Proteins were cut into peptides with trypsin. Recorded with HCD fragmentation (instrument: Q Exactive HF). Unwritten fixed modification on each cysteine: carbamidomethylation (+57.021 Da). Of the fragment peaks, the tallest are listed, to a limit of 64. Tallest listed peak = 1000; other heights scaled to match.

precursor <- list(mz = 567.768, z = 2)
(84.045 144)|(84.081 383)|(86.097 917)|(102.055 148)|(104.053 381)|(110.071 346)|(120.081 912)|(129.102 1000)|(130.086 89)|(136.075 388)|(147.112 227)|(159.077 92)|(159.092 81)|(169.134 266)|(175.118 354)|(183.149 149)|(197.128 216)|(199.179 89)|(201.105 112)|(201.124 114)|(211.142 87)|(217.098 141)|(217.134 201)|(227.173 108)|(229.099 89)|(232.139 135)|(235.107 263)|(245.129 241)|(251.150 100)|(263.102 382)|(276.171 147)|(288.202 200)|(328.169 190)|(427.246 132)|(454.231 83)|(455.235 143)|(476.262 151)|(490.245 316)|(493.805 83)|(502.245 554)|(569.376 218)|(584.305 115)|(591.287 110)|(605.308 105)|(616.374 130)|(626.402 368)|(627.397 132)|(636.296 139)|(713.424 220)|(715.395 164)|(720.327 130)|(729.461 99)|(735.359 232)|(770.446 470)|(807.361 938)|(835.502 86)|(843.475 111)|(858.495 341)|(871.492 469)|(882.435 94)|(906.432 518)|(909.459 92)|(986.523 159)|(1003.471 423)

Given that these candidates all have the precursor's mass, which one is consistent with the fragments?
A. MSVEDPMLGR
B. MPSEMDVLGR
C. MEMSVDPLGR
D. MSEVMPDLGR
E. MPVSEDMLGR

Option: E; peptide: MPVSEDMLGR. Number of matched b and y ions: 5 for A, 6 for B, 4 for C, 4 for D and 11 for E.

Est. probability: 99%
Assigned peaks: 84.045 [imm. E-H2O], 86.097 [imm. L/I], 102.055 [imm. E], 104.053 [imm. M], 175.118 [y1], 201.105 [a2], 229.099 [b2], 232.139 [y2], 328.169 [b3], 476.262 [y4], 502.245 [y9 2+], 591.287 [y5], 720.327 [y6], 807.361 [y7], 906.432 [y8], 1003.471 [y9]